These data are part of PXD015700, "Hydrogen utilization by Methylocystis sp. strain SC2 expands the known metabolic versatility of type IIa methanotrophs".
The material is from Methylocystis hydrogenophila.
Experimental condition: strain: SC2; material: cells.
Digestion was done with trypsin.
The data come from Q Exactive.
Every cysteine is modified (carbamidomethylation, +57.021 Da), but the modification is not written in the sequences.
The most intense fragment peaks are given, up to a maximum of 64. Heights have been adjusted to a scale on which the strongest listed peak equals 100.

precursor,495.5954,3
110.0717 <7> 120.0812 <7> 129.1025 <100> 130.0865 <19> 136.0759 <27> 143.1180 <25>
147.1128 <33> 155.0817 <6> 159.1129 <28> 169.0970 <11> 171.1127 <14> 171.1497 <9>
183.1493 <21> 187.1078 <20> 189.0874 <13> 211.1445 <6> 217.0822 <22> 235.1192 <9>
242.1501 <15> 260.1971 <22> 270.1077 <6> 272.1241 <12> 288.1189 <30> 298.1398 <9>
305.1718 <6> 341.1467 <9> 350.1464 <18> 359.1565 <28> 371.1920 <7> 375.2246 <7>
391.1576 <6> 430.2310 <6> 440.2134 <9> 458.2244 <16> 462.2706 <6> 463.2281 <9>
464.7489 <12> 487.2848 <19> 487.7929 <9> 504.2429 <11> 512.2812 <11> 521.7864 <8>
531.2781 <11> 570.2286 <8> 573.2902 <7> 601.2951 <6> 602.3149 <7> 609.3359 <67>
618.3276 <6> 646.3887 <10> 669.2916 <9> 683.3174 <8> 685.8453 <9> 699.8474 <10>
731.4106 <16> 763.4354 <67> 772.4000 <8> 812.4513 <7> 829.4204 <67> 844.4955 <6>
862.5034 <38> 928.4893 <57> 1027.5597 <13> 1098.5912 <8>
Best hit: VSEAAVVGYPHDIK
Confidence: 75%
Alternative assignments: VSEAAVVGYPHDLK (20%)
I/L variants: identical fragment masses.
Precursor neutral mass: 1483.764 Da
Ion assignments (first sequence): 110.0717 H immonium | 129.1025 y(1)-H2O | 130.0865 y(1)-NH3 | 136.0759 Y immonium | 143.1180 internal-AV-CO | 147.1128 y(1) | 159.1129 a(2) | 169.0970 b(2)-H2O | 171.1127 internal-AV | 187.1078 b(2) | 189.0874 internal-SE-CO | 217.0822 internal-SE | 235.1192 internal-PH | 242.1501 internal-AAV | 260.1971 y(2) | 270.1077 internal-SEA-H2O | 272.1241 internal-EAA | 288.1189 internal-SEA | 298.1398 b(3)-H2O | 305.1718 y(5)²⁺ | 350.1464 internal-PHD | 359.1565 internal-SEAA | 371.1920 internal-EAAV | 375.2246 y(3) | 430.2310 a(5) | 440.2134 b(5)-H2O | 458.2244 b(5) | 463.2281 internal-PHDI | 464.7489 y(8)²⁺ | 512.2812 y(4) | 609.3359 y(5) | 772.4000 y(6) | 829.4204 y(7) | 928.4893 y(8) | 1027.5597 y(9) | 1098.5912 y(10)